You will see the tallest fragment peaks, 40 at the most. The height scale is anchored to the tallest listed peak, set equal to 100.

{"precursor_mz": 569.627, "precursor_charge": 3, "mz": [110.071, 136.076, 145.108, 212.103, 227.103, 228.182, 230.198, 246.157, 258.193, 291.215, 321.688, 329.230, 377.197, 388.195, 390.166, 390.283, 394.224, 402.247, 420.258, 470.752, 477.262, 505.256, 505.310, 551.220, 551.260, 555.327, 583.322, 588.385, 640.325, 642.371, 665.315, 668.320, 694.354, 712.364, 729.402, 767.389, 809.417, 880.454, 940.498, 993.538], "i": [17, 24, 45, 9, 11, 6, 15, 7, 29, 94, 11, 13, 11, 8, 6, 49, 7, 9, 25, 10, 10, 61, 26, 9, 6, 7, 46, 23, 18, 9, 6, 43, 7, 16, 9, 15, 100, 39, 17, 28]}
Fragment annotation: 110.071 (immonium H), 136.076 (immonium Y), 145.108 (whole tag), 212.103 (PN internal), 246.157 (b1+), 291.215 (y1+), 321.688 (y4++), 377.197 (b2+), 390.283 (y2+), 470.752 (y7++), 477.262 (a3+), 505.256 (b3+), 505.310 (y3+), 551.220 (PNSHD internal), 640.325 (a4+), 642.371 (y4+), 668.320 (b4+), 729.402 (y5+), 767.389 (b5+), 940.498 (y7+)
Proposed peptide: (itraq4)-TMQYVPNSHDVK(itraq4) 90%
Mods: an iTRAQ 4-plex tag on the N-terminus and an iTRAQ 4-plex tag on K12; Elemental formula: C69[13C]6H119N19[15N]2O22S; Monoisotopic mass: 1705.8701 Da; Explained intensity: 55%; Cleavages seen: 10 of 11; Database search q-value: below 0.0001

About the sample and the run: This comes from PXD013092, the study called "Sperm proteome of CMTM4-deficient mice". The sample was obtained from Mus musculus. Conditions of this sample: material: sperm; itraq mix: Cmtm4 knockout and wild type. Peptides were produced with trypsin as the protease. The instrument in this experiment was Q Exactive.